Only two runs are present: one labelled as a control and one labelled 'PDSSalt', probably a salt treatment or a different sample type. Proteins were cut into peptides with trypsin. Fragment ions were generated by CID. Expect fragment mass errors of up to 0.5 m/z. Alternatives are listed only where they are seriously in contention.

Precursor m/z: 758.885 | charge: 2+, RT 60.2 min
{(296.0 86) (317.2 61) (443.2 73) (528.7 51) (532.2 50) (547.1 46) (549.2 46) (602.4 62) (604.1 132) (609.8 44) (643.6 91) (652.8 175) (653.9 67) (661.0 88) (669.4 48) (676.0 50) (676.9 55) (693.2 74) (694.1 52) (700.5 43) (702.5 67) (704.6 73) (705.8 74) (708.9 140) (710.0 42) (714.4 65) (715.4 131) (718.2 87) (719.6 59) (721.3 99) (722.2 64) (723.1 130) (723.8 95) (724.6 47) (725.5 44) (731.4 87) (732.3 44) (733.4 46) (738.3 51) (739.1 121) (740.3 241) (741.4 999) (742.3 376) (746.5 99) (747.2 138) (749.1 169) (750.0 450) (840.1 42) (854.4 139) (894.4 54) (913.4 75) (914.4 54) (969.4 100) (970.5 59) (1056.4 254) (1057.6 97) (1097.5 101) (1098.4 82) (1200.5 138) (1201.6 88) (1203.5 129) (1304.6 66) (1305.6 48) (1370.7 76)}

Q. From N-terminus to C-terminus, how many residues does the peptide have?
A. The peptide is 14 residues long.

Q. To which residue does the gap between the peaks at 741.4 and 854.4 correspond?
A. Peak-to-peak difference 113.0; matches leucine or isoleucine (L/I), residue mass 113.1.

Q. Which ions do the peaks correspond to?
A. 296.0 b3-H2O, 317.2 y3, 443.2 b4-H2O, 528.7 y10 2+, 602.4 y11 2+, 652.8 y12 2+, 702.5 y13 2+, 741.4 y7, 742.3 y7 13C, 750.0 p-H2O 2+, 854.4 y8, 913.4 b8, 914.4 b8 13C, 969.4 y9, 970.5 y9 13C, 1056.4 y10, 1057.6 y10 13C, 1200.5 b11, 1201.6 b11 13C, 1203.5 y11, 1304.6 y12, 1305.6 y12 13C, 1370.7 b13

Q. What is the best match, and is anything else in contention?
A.
1. (ac)-AVTFSDLHTADGLK | near certain

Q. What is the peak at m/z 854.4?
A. The peak at m/z 854.4 belongs to y8, i.e. the last 8 residues (LHTADGLK), charge 1+.

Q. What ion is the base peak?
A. That's y7 at m/z 741.4, in other words the last 7 residues (HTADGLK), charge 1+.